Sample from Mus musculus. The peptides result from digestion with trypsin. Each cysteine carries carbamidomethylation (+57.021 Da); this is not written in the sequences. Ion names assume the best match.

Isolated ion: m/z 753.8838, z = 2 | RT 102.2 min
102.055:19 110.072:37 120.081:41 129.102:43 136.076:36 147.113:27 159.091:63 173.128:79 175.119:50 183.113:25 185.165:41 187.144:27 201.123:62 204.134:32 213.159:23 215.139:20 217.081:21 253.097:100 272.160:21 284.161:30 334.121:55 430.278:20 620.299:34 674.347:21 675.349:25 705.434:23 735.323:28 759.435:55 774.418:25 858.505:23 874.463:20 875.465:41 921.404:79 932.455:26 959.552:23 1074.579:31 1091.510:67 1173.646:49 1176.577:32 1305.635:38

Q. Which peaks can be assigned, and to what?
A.
y1 +K	147.113
y2 +G	204.134
y8	759.435
y9 +V	858.505
y10 +T	959.552
y11 +D	1074.579
y12 +V	1173.646
b2 +WM(ox)	334.121
y1-H2O	129.102
int GTL	272.160
W immonium	159.091

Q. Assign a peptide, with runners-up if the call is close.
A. WM(ox)VDTVGTLNGLGK
Confidence in the match: 0.99
Competing matches: none in contention